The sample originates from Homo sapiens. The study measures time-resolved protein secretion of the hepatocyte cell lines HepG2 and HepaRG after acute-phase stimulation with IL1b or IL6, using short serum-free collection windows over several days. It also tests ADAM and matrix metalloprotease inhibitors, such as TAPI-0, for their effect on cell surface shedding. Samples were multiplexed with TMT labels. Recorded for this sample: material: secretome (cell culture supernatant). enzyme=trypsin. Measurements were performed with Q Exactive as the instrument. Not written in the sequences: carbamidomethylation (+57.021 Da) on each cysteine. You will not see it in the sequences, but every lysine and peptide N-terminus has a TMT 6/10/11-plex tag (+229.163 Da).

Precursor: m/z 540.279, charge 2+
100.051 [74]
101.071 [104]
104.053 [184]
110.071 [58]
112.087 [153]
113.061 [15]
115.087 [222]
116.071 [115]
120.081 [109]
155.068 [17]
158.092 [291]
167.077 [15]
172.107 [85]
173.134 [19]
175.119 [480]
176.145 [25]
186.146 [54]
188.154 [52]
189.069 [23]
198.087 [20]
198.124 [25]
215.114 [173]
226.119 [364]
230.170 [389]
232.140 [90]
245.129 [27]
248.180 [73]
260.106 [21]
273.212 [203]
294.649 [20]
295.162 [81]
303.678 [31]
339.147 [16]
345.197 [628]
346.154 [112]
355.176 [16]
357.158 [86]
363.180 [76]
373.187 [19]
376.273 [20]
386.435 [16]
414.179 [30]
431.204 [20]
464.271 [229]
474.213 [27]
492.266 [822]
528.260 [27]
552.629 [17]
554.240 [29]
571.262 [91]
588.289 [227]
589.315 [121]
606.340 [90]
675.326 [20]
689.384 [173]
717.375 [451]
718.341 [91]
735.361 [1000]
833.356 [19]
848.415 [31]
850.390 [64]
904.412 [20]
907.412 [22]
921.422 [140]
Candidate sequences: {"DFPQMGR": "99%"}
Matched intensity: 79%
Bond coverage: 6 of 6
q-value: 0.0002
Neutral mass: 1078.543 Da
Stretches of unproven order: none
Fragment matches: immonium Q at 101.071, immonium M at 104.053, immonium R-17 at 112.087, immonium F at 120.081, y1-17 at 158.092, y1 at 175.119, int(MG) at 189.069, int(PQ-28) at 198.124, y2-17 at 215.114, int(PQ) at 226.119, tag ion at 230.170, y2 at 232.140, int(FP) at 245.129, int(QM) at 260.106, y5(2+) at 294.649, b1 at 345.197, y3-17 at 346.154, int(PQM) at 357.158, y3 at 363.180, int(FPQ) at 373.187, int(PQMG) at 414.179, a2 at 464.271, y4-17 at 474.213, b2 at 492.266, y5-17 at 571.262, y5 at 588.289, b3 at 589.315, a4 at 689.384, b4 at 717.375, y6 at 735.361, b5 at 848.415